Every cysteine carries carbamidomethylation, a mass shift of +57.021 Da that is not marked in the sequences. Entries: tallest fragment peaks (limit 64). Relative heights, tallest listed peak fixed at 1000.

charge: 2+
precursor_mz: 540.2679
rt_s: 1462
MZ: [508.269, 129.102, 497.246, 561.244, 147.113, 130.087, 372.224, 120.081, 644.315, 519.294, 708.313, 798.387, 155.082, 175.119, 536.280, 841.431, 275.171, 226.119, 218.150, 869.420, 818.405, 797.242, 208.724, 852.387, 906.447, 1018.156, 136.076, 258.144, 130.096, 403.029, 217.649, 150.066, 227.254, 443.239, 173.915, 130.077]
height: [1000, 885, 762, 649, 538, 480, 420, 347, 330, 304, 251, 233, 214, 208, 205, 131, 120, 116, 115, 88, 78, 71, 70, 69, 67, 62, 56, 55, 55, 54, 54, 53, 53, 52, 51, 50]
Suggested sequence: RAAM[Oxidation]DFPGAK [0.99]
Precursor error: -1.6 ppm
Explained intensity: 83%
Cleavages seen: 6 of 9
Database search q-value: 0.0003
Protein's organism: Homo sapiens
Order not shown by the fragments: R1-A2, A3-D5
Peak assignments: 120.08: immonium F, 129.10: y1-H2O, 130.09: y1-NH3, 147.11: y1, 155.08: int PG, 218.15: y2, 226.12: int PGA, 258.14: y3-NH3, 275.17: y3, 372.22: y4, 497.25: b5-CH4SO, 508.27: p-CH4SO^2+, 519.29: y5, 561.24: b5, 644.32: b6-CH4SO, 708.31: b6, 798.39: b8-CH4SO, 852.39: y8

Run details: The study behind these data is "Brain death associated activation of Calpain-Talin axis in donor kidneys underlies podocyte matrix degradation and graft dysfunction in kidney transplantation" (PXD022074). Derived from Homo sapiens. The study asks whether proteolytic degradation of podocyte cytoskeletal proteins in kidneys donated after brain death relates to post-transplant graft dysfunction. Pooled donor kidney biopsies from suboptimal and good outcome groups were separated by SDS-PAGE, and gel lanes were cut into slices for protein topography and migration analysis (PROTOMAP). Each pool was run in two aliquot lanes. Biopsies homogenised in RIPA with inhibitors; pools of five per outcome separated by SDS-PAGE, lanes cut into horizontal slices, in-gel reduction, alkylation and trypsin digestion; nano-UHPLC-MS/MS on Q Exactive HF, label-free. Conditions of this sample: run type: fraction series; material: kidney cortex biopsy, pooled; fraction: gel slice 15. enzyme=trypsin. The peptides were measured on Q Exactive HF.